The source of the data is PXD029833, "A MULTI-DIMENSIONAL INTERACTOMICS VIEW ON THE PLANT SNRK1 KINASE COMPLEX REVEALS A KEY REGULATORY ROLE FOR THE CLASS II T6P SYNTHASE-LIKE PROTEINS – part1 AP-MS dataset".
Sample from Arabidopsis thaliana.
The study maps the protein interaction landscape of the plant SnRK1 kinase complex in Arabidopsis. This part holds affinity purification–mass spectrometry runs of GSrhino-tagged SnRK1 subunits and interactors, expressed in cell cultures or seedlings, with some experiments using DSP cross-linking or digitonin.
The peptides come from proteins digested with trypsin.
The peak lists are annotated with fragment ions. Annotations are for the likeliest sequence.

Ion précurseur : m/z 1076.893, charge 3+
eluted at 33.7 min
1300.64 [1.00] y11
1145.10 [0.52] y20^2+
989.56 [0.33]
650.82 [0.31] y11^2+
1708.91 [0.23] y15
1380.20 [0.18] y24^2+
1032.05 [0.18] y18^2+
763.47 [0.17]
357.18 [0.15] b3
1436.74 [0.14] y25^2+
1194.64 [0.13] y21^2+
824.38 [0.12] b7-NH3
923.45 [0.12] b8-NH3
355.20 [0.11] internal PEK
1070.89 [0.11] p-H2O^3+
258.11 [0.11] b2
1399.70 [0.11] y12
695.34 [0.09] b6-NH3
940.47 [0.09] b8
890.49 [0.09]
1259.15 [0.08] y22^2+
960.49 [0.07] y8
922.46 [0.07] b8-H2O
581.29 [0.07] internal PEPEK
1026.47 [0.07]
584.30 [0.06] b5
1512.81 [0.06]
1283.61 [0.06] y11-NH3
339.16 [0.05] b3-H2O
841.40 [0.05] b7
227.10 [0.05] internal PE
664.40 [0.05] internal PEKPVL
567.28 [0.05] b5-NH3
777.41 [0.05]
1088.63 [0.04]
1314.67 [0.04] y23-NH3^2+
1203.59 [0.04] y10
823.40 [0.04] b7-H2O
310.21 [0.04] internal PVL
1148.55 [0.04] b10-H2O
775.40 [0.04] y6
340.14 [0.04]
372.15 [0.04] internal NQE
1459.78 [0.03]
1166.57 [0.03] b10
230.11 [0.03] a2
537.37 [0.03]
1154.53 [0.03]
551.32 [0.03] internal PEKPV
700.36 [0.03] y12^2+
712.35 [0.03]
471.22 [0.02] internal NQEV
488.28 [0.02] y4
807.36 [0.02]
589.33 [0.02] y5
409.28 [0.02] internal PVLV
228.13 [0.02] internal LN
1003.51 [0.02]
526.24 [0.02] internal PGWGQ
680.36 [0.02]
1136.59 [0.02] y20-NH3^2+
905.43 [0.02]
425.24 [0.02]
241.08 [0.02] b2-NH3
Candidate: QEVLNQEVPEPEKPVLVPGWGQWTNVQK, probability 0.99
Molecular formula: C147H226N38O44 | Theoretical neutral mass: 3227.6615 Da | Matched intensity: 82% | Residues the ladder does not order: Q1-E2, P9-E10, P11-K13, P14-L16, G19-W20, G21-Q22, N25-K28